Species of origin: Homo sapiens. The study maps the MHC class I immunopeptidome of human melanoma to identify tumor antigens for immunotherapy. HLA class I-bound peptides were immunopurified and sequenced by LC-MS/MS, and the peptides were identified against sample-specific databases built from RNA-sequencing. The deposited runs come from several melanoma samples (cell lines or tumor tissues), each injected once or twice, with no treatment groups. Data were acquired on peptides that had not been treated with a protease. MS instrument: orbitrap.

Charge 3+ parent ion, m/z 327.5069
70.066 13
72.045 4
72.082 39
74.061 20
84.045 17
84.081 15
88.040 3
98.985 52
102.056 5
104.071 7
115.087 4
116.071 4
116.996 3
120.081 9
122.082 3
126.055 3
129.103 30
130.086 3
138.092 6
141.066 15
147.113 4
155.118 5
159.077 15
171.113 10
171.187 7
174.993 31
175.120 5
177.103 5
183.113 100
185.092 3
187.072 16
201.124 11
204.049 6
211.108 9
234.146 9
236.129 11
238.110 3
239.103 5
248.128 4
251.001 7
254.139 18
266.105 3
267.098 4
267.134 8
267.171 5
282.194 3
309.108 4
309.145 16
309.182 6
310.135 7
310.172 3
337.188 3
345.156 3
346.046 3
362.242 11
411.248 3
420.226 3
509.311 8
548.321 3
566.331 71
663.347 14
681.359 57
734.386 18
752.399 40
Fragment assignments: imm. V 72.082; y1^2 74.061; imm. E-H2O 84.045; imm. K-NH3 84.081; imm. D 88.040; a1 102.056; imm. F 120.081; y1-H2O 129.103; y1-NH3 130.086; y1 147.113; a2 201.124; b2-H2O 211.108; y2 234.146; y3 362.242; internal-GFKS 420.226; y4 509.311; y5-H2O 548.321; y5 566.331; y6-H2O 663.347; y6 681.359; y7-H2O 734.386; y7 752.399
Candidate sequences:
1. EVADGFKSK, 99%
Calculated mass: 979.4975 Da | Bonds covered: 7 of 8 | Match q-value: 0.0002 | Source protein: DNA mismatch repair protein Msh6 (MSH6, P52701) | Species: Homo sapiens | Observed mass: 979.499 Da | Order taken from the database: E1-V2